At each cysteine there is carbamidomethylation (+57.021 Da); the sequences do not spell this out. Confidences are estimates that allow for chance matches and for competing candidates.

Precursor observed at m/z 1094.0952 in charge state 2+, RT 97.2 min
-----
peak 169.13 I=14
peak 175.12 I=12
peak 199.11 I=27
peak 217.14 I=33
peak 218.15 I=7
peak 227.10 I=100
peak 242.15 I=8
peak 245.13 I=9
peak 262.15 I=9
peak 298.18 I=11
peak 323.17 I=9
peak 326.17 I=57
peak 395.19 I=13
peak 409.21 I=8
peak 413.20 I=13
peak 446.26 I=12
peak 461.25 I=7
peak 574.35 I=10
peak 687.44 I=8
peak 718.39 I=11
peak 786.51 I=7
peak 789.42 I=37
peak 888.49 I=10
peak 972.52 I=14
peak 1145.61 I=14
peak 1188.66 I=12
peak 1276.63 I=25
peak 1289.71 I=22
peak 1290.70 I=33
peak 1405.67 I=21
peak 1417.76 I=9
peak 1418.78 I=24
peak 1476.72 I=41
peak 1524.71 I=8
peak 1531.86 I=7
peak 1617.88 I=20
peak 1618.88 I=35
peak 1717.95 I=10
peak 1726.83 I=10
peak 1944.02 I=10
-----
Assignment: IMPEVSLQTSEWVLKDLAK [99%]
Modified residues: none; Formula: C99H163N23O30S; Calculated mass: 2186.1657 Da; Error: +4.6 ppm; Matched intensity: 25%; Cleavages seen: 10 of 18; Neutral mass: 2186.176 Da
Annotated peaks:
217.14: a2
218.15: y2
245.13: b2
446.26: y4
574.35: y5
687.44: y6
786.51: y7
1188.66: y10
1289.71: y11
1417.76: y12
1617.88: y14
1618.88: y14 13C

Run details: In terms of species, the sample is from Microbacterium sp. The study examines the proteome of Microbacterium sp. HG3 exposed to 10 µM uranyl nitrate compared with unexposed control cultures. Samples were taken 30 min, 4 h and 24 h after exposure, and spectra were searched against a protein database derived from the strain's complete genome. Recorded for this sample: strain: HG3. The protein sample was treated with trypsin for digestion. Acquisition was done on Q Exactive HF.